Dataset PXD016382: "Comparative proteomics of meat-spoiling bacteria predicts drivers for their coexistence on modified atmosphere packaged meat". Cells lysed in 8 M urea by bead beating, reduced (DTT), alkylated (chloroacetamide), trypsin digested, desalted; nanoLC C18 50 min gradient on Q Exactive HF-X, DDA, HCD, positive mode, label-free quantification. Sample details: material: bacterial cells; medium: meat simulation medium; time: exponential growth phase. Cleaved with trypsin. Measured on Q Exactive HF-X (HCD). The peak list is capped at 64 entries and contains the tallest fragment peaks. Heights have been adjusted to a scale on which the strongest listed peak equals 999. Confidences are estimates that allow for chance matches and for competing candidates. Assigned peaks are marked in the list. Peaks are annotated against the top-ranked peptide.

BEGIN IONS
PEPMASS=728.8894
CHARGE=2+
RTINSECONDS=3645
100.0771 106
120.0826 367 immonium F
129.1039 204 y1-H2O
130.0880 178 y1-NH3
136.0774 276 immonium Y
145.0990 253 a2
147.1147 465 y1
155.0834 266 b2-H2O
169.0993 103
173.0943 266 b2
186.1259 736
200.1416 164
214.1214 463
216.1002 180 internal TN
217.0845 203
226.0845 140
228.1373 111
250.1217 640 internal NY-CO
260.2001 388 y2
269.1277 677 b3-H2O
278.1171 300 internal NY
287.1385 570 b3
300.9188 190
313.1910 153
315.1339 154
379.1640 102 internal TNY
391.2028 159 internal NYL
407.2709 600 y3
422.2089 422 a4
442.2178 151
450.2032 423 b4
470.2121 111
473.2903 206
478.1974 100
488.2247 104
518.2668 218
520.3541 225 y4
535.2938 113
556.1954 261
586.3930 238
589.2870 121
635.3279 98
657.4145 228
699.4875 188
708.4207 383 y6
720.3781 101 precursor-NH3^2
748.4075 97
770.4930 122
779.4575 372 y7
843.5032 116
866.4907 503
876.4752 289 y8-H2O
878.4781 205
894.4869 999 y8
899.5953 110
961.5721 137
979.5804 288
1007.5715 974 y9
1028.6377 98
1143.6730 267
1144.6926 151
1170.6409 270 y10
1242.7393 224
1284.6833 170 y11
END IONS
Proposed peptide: ATNYLS[+27.9949]AGMIFLK [90%]
Mods: formylation on S6
Molecular formula: C67H105N15O19S
Monoisotopic mass: 1455.7432 Da
Mass error: +14.4 ppm
Intensity explained: 60%
Bonds covered: 10 of 12
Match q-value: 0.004
Observed mass: 1455.764 Da